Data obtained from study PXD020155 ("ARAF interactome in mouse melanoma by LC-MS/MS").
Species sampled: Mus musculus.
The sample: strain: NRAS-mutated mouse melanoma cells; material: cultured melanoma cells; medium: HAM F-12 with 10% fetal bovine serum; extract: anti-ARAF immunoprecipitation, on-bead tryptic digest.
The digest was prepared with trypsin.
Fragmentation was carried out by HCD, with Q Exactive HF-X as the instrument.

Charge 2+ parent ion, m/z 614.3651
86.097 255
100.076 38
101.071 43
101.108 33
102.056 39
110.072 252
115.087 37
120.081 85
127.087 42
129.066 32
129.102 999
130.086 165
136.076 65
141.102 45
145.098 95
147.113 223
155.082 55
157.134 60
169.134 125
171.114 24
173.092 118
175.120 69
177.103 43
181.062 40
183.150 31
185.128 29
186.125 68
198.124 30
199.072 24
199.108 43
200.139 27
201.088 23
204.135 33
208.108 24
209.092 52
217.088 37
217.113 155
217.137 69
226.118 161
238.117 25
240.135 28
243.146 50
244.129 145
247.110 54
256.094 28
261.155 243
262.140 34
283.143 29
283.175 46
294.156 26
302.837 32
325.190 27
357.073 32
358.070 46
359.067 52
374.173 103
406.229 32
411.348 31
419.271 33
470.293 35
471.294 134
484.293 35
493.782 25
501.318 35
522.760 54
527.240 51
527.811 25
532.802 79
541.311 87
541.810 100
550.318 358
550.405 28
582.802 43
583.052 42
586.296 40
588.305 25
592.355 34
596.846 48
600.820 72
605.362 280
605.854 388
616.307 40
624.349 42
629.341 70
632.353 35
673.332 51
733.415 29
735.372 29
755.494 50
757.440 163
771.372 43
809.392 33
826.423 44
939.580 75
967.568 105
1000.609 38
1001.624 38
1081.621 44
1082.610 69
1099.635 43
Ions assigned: 147.11 [y(1)] | 261.16 [y(2)] | 471.29 [y(4)] | 755.49 [y(6)] | 374.17 [b(3)] | 629.34 [b(5)] | 757.44 [b(6)] | 967.57 [b(8)] | 484.29 [b(8)++] | 1081.62 [b(9)] | 541.31 [b(9)++] | 129.10 [y(1)-H2O] | 130.09 [y(1)-NH3] | 243.15 [y(2)-H2O] | 244.13 [y(2)-NH3] | 419.27 [y(7)-NH3++] | 532.80 [b(9)-NH3++] | 247.11 [a(2)] | 939.58 [a(8)] | 605.36 [parent-H2O++] | 605.85 [parent-NH3++] | 325.19 [internal PLN] | 86.10 [imm L/I] | 101.07 [imm Q] | 101.11 [imm K] | 136.08 [imm Y] | 541.81 [b(9)++ M+1]
Proposed peptide: (pyro)-QYVVRKPLNK
Confidence: very high
PTMs: cyclisation to pyroglutamate on the N-terminus
Chemical formula: C57H94N16O14
Precursor mass error: +1.7 ppm
Backbone bonds with an ion: 6 of 9
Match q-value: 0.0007
Measured neutral mass: 1226.716 Da
Residues the ladder does not order: Q1-V3, P7-L8